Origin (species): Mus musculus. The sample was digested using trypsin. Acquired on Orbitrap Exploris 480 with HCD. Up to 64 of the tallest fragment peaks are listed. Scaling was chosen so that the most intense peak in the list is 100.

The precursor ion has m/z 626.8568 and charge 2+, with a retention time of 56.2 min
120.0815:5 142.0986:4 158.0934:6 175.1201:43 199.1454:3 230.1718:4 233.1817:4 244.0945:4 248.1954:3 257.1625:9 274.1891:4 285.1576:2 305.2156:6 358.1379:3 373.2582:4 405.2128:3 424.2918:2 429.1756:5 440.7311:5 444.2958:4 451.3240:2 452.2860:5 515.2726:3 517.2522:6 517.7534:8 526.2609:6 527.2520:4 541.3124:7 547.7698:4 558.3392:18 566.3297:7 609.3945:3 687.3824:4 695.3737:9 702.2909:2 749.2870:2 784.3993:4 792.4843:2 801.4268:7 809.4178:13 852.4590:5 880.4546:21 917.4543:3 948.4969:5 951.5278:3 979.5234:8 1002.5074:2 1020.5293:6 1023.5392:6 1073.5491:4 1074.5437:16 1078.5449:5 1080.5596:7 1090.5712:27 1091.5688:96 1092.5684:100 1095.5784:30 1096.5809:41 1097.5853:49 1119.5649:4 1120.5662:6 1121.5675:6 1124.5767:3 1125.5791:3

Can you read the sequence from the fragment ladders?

Precursor neutral mass is 1251.699 Da (m/z 626.8568, charge state 2+).

From the C-terminus, the y series, with water plus one proton (19.018) as its origin:
y1 175.1201: +156.1023 = R
y2 274.1891: +99.0690 = V
y3 373.2582: +99.0691 = V
y4 444.2958: +71.0376 = A
y5 558.3392: +114.0434 = N
y6 687.3824: +129.0432 = E
y7 801.4268: +114.0444 = N
From the final y ion to the full peptide (MH+): 451.28 = F with the terminal +304.21

b-ion series, N-terminus onward, starting at 1.007 (a proton):
b1 452.2860: +451.2787 = F with the terminal +304.21
b2 566.3297: +114.0437 = N
b3 695.3737: +129.0440 = E
b4 809.4178: +114.0441 = N
b5 880.4546: +71.0368 = A
b6 979.5234: +99.0688 = V
Last b ion to MH+ minus water: 255.17 = tentatively R + V, order unknown

The sequence assigned to this spectrum is [TMTpro]-FNENAVVR, and its computed mass is 1251.690 Da.

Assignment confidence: 99%
Peak identities:
ion	m/z
y1	175.1201
b5	880.4546
y5	558.3392
b4	809.4178
b3	695.3737
y2-NH3	257.1625
b6	979.5234
y7	801.4268
b2	566.3297
y5-NH3	541.3124
y1-NH3	158.0934
cleaved tag	305.2156
b1	452.2860
immonium F	120.0815
a5	852.4590
int NENA	429.1756
y6	687.3824
y4	444.2958
y2	274.1891
y3	373.2582
y7-NH3	784.3993
a6	951.5278
int NEN	358.1379
a1	424.2918
int NAV	285.1576